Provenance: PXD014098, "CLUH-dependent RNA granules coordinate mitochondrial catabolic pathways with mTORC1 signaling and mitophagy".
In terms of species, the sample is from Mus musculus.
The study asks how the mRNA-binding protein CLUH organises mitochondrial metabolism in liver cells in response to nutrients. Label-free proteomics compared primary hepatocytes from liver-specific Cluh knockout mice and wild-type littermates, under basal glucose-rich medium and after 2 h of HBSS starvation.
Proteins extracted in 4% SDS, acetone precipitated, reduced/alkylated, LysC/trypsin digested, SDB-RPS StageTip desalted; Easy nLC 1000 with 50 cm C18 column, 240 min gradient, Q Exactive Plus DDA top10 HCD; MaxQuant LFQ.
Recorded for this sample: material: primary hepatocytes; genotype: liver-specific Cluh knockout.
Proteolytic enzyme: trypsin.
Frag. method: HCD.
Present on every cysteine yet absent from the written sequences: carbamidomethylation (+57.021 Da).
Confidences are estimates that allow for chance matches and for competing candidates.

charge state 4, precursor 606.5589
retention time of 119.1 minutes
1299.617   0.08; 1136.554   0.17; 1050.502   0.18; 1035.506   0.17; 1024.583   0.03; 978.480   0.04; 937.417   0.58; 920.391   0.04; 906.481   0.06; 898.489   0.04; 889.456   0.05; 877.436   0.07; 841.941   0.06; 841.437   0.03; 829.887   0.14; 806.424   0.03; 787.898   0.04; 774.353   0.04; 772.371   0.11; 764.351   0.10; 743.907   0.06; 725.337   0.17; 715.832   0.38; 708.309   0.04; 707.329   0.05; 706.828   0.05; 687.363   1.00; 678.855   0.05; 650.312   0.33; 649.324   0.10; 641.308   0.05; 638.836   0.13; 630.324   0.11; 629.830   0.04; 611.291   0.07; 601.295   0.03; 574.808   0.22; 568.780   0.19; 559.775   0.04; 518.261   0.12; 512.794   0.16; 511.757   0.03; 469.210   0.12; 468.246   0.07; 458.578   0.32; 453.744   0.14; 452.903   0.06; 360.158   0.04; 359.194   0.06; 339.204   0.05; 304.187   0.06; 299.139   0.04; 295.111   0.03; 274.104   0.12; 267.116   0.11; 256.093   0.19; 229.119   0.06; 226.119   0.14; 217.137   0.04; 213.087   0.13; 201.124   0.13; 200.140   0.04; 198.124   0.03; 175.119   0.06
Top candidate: YYRQNPDIPQLEPSDYLRR - almost certain
Mods: none
Calculated monoisotopic mass: 2422.2030 Da
Bond coverage: 10 of 18
Protein: Peroxisomal bifunctional enzyme (Ehhadh, Q9DBM2)
Location: 677-695
Taxon: Mus musculus
Neutral mass: 2422.206 Da
Stretches of unproven order: Y1-Q4, P6-D7, P13-D15, Y16-R18
Ion assignments:
1299.617   0.08 "unknown"; 1136.554   0.17 "unknown"; 1050.502   0.18 "b(8)"; 1035.506   0.17 "unknown"; 1024.583   0.03 "unknown"; 978.480   0.04 "unknown"; 937.417   0.58 "b(7)"; 920.391   0.04 "b(7)-NH3"; 906.481   0.06 "y(7)"; 898.489   0.04 "unknown"; 889.456   0.05 "y(7)-NH3"; 877.436   0.07 "unknown"; 841.941   0.06 "y(14)-NH3++ 13C"; 841.437   0.03 "y(14)-NH3++"; 829.887   0.14 "unknown"; 806.424   0.03 "unknown"; 787.898   0.04 "unknown"; 774.353   0.04 "unknown"; 772.371   0.11 "unknown"; 764.351   0.10 "unknown"; 743.907   0.06 "y(12)++"; 725.337   0.17 "b(5)"; 715.832   0.38 "unknown"; 708.309   0.04 "b(5)-NH3"; 707.329   0.05 "b(5)-H2O"; 706.828   0.05 "unknown"; 687.363   1.00 "y(11)++"; 678.855   0.05 "y(11)-NH3++"; 650.312   0.33 "unknown"; 649.324   0.10 "unknown"; 641.308   0.05 "unknown"; 638.836   0.13 "y(10)++"; 630.324   0.11 "y(10)-NH3++"; 629.830   0.04 "y(10)-H2O++"; 611.291   0.07 "b(4)"; 601.295   0.03 "unknown"; 574.808   0.22 "y(9)++"; 568.780   0.19 "unknown"; 559.775   0.04 "unknown"; 518.261   0.12 "y(8)++"; 512.794   0.16 "unknown"; 511.757   0.03 "unknown"; 469.210   0.12 "b(7)++"; 468.246   0.07 "internal-PQLE"; 458.578   0.32 "y(11)+++"; 453.744   0.14 "y(7)++"; 452.903   0.06 "unknown"; 360.158   0.04 "unknown"; 359.194   0.06 "unknown"; 339.204   0.05 "internal-IPQ"; 304.187   0.06 "y(4)++"; 299.139   0.04 "a(2)"; 295.111   0.03 "unknown"; 274.104   0.12 "unknown"; 267.116   0.11 "unknown"; 256.093   0.19 "unknown"; 229.119   0.06 "internal-DI"; 226.119   0.14 "internal-PQ"; 217.137   0.04 "unknown"; 213.087   0.13 "internal-PD"; 201.124   0.13 "internal-DI-CO"; 200.140   0.04 "unknown"; 198.124   0.03 "internal-PQ-CO"; 175.119   0.06 "y(1)"
Likely co-fragmented peptide: GTDIMYTGTLDCWRK (3+, m/z 606.28): 274.104 b(3), 649.324 y(4), 764.351 y(5), 877.436 y(6), 978.480 y(7), 1035.506 y(8), 1136.554 y(9), 1299.617 y(10)